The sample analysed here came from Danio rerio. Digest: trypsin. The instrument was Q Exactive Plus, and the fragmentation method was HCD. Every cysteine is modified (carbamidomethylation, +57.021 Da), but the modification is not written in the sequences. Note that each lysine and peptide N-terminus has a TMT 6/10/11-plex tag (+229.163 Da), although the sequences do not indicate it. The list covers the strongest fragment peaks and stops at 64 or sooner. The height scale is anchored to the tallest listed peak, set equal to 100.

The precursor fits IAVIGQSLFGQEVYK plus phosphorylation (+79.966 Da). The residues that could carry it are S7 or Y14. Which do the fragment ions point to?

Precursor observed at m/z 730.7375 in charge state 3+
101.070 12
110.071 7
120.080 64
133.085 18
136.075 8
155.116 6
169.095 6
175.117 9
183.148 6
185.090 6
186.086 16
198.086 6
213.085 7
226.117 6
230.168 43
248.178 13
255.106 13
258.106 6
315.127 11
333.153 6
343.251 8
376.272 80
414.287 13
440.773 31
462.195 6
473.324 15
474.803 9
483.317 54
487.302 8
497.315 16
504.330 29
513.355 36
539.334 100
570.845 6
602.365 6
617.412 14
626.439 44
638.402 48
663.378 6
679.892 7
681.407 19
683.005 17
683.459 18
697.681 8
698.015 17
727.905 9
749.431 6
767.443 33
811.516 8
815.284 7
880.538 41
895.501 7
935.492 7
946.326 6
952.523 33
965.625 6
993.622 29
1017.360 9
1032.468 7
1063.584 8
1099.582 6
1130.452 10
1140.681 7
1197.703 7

Answer: S7 (IAVIGQS(+79.97)LFGQEVYK). S7 fits y2+ at 539.334, y3+ at 638.402 and y6+ at 952.523; the alternative, Y14, fails to.

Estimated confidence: 0.99
Fragment annotation: 101.070 immonium Q, 120.080 immonium F, 136.075 immonium Y, 186.086 GQ internal, 230.168 whole tag, 258.106 QE internal, 315.127 GQE internal, 333.153 FGQ internal, 343.251 b1+, 376.272 y1+, 414.287 b2+, 462.195 FGQE internal, 513.355 b3+, 539.334 y2+, 626.439 b4+, 638.402 y3+, 683.459 b5+, 749.431 y4-H2O+, 767.443 y4+, 811.516 b6+, 880.538 b7-H3PO4+, 895.501 y5+, 935.492 y6-NH3+, 952.523 y6+, 993.622 b8-H3PO4+, 1099.582 y7+, 1140.681 b9-H3PO4+, 1197.703 b10-H3PO4+